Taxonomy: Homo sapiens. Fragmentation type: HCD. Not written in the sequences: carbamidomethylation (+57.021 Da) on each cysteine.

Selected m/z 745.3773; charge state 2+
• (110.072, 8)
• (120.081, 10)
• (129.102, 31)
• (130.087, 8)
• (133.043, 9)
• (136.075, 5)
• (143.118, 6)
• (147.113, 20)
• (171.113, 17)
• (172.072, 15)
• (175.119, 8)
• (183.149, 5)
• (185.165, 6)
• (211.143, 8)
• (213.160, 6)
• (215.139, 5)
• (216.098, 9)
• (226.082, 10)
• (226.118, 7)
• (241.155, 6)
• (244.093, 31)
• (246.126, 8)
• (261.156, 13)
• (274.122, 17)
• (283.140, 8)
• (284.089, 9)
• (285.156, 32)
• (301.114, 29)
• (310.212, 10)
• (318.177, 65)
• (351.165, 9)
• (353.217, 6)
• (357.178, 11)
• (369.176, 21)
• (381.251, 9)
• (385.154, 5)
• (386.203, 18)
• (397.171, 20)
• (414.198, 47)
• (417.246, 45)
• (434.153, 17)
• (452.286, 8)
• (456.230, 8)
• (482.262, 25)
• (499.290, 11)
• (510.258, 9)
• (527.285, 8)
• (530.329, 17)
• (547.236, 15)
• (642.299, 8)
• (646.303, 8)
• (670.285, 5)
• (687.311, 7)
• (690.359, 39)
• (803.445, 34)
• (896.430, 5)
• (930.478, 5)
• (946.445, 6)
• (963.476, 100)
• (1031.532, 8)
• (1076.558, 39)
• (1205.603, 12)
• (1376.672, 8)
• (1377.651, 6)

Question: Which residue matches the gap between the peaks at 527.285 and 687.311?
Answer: The separation is 160.026, consistent with cysteine (C) with carbamidomethylation at residue mass 160.031.

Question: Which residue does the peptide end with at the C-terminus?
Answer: Lysine [K].

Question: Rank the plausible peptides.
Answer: LGNEICLCIVGNK
Reliability: confident, 99%

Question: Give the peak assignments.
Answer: y1-18 at 129.102 | y1-17 at 130.087 | imm C(cam) at 133.043 | a2 at 143.118 | y1 at 147.113 | b2 at 171.113 | int. GN at 172.072 | int. IV-28 at 185.165 | int. IV at 213.160 | int. NE-28 at 216.098 | int. NE-18 at 226.082 | int. NE at 244.093 | int. IC-28 at 246.126 | y2 at 261.156 | int. IC at 274.122 | b3 at 285.156 | int. GNE at 301.114 | y3 at 318.177 | int. NEI at 357.178 | a4 at 386.203 | b4-17 at 397.171 | b4 at 414.198 | y4 at 417.246 | int. CLC at 434.153 | a5 at 499.290 | b5-17 at 510.258 | b5 at 527.285 | y5 at 530.329 | int. ICLC at 547.236 | b6-17 at 670.285 | b6 at 687.311 | y6 at 690.359 | y7 at 803.445 | y8-17 at 946.445 | y8 at 963.476 | y9 at 1076.558 | y10 at 1205.603 | y12 at 1376.672

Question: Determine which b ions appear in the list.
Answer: b2, b3, b4, b5 and b6.

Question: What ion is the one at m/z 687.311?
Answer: The peak at m/z 687.311 is assigned to b6, which represents the first 6 residues (LGNEIC), charge 1+.

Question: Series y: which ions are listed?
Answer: y1, y2, y3, y4, y5, y6, y7, y8, y9, y10 and y12.